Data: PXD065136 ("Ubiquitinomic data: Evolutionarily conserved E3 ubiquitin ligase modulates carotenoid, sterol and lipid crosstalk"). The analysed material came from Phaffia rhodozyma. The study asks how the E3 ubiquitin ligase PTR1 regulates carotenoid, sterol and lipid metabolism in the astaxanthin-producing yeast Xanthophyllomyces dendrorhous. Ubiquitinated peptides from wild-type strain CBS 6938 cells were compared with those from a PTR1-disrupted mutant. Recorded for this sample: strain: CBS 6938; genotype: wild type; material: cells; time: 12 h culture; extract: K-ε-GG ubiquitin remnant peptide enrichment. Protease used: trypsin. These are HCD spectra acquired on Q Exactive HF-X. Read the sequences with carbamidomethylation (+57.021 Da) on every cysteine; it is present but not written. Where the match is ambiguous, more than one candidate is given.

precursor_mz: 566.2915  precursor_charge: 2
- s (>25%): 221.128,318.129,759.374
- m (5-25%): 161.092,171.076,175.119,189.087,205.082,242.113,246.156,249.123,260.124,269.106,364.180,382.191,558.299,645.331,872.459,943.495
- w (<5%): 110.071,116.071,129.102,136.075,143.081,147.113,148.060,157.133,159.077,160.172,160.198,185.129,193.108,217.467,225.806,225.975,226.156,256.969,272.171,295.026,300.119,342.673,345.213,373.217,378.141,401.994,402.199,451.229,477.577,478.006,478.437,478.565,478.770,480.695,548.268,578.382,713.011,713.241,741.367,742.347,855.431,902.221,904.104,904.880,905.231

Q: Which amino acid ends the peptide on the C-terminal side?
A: Arginine, i.e. R.

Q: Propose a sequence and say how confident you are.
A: TSALNSGQTPR (0.99)

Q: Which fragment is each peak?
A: a2 at 161.09 | b2-H2O at 171.08 | y1 at 175.12 | b2 at 189.09 | b3-H2O at 242.11 | b3 at 260.12 | y2 at 272.17 | y3 at 373.22 | y5 at 558.30 | y6 at 645.33 | y8-NH3 at 855.43 | y8 at 872.46 | y9 at 943.50

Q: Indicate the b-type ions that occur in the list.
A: b2 and b3.

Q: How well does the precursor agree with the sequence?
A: The error is +0.4 ppm relative to the theoretical m/z of 566.2913.

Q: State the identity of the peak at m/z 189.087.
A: What appears at m/z 189.087 is b2, namely the first 2 residues (TS), charge 1+.